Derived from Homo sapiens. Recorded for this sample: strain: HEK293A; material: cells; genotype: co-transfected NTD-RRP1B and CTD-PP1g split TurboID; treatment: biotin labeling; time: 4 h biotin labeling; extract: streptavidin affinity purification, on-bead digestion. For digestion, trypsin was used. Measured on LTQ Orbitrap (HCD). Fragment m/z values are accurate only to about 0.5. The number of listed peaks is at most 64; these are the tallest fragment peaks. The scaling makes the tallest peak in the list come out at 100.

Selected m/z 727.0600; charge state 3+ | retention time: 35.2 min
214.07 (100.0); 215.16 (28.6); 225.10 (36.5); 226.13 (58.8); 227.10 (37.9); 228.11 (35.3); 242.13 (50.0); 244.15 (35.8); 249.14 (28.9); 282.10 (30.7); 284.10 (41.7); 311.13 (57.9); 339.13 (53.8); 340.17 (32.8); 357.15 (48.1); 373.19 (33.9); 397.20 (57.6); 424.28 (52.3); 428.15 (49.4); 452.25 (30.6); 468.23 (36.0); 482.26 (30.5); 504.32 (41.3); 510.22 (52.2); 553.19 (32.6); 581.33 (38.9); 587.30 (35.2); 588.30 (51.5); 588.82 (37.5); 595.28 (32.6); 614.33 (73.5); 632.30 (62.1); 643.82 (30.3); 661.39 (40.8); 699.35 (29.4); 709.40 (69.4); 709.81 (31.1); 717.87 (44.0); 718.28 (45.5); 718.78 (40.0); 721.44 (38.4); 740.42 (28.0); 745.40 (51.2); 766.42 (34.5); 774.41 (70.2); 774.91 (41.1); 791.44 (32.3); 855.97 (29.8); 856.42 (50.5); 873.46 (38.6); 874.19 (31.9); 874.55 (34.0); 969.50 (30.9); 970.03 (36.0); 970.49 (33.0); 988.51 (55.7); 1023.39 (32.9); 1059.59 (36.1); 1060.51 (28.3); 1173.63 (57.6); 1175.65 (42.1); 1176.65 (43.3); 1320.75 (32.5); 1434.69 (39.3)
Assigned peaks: 214.07 is a2, 242.13 is b2, 504.32 is y4, 587.30 is y10²⁺, 614.33 is b6-H2O or y5-H2O, 632.30 is y5 or b6, 717.87 is y12²⁺ or b13²⁺, 745.40 is y6 or b7, 774.41 is y13²⁺ or b14²⁺, 856.42 is y14²⁺, 873.46 is y7, 969.50 is y17²⁺, 988.51 is y8, 1059.59 is y9, 1060.51 is y9 iso1, 1173.63 is y10, 1320.75 is y11, 1434.69 is y12 or b13
Leading candidate: QLGGLYINFNADKLQSNKR [firm]
Calculated monoisotopic mass: 2178.1546 Da
Intensity explained: 33%
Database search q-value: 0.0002
Protein match: Deoxynucleotidyltransferase terminal-interacting protein 2 (DNTTIP2, Q5QJE6)
Organism: Homo sapiens
Precursor neutral mass: 2178.158 Da